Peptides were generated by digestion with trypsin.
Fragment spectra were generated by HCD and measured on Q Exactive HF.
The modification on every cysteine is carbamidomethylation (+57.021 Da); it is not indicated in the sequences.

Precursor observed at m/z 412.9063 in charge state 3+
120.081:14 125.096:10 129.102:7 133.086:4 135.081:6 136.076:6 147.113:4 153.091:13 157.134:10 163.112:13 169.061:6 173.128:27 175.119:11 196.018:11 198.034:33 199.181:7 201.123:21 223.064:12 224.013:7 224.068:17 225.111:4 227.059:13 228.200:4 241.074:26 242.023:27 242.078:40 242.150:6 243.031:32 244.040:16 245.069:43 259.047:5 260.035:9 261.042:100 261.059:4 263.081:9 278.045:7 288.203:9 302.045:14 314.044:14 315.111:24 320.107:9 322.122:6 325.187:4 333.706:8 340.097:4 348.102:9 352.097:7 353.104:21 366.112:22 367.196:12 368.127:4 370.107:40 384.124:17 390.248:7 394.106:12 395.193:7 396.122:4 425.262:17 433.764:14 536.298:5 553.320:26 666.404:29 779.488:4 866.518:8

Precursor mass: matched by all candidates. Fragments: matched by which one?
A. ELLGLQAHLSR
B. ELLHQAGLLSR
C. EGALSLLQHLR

C (EGALSLLQHLR).

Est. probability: 0.99
Explained peaks: 175.119 -> y1, 288.203 -> y2, 425.262 -> y3, 553.320 -> y4, 666.404 -> y5, 333.706 -> y5++, 779.488 -> y6, 390.248 -> y6++, 866.518 -> y7, 433.764 -> y7++, 536.298 -> y4-NH3, 169.061 -> b2-H2O